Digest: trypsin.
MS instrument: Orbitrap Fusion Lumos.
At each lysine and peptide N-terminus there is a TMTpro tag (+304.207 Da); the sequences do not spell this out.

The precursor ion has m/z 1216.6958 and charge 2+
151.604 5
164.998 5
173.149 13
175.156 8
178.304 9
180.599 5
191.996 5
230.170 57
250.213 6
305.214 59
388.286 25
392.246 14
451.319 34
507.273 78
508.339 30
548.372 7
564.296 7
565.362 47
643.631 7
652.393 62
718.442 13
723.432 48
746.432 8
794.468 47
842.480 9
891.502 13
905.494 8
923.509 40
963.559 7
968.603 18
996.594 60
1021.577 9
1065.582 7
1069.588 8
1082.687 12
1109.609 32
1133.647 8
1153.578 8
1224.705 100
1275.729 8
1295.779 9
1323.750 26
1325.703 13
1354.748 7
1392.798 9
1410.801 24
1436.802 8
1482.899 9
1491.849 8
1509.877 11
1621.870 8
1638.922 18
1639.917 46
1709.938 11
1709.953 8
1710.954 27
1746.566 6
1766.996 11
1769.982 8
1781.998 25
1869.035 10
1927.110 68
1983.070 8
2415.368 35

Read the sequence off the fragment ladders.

Given a precursor m/z of 1216.6958 and a charge of 2+, the neutral mass equals 2431.377 Da.

y ladder, starting at 19.018 for water plus a proton, read from the C-terminus:
y1 451.319: +432.301 = K(+304.21)
y2 508.339: +57.020 = G
y3 565.362: +57.023 = G
y4 652.393: +87.031 = S
y5 723.432: +71.039 = A
y6 794.468: +71.036 = A
y7 923.509: +129.041 = E
y9 1109.609: +186.100 = perhaps S + V (order unknown)
From the last y ion to the intact peptide (MH+): 1322.78 = a gap of unknown composition

b series, read from the N-terminus, beginning at a proton (1.007):
b1 392.246: +391.239 = S with the terminal +304.21
b2 507.273: +115.027 = D
b3 564.296: +57.023 = G
b4 996.594: +432.298 = K(+304.21)
b6 1224.705: +228.111 = perhaps D + L/I, or E + V, or M + P (order unknown)
b(n) 1410.801: +186.096 = perhaps W, or S + V (order unknown)
b(n) 1509.877: +99.076 = V
b(n) 1638.922: +129.045 = E
b(n) 1709.953: +71.031 = A

Given the precursor mass, the b ion at 1224.705 and the y ion at 1109.609 break bonds that are 99.08 apart: V
Given the precursor mass, the b ion at 1410.801 and the y ion at 1109.609 break bonds that are 87.02 apart: S

Result: SDGK{228.111}VSVEAASGGK, incomplete where a mass is shown.

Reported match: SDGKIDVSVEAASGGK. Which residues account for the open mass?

228.111 = ID (calculated 228.111)
Total: 2431.374 Da calculated, 2431.377 Da from the precursor.

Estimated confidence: near certain
Interpreted peaks:
intact tag: 305.214
b1: 392.246
y1: 451.319
b2: 507.273
y2: 508.339
b3: 564.296
y3: 565.362
y4: 652.393
int. DGKI: 718.442
y5: 723.432
b9-H2O^2: 746.432
y6: 794.468
y7-H2O: 905.494
y7: 923.509
y14^2: 963.559
a4: 968.603
b4: 996.594
y9: 1109.609
b6: 1224.705
b8-H2O: 1392.798
b8: 1410.801
b9: 1509.877
b10: 1638.922
b11: 1709.953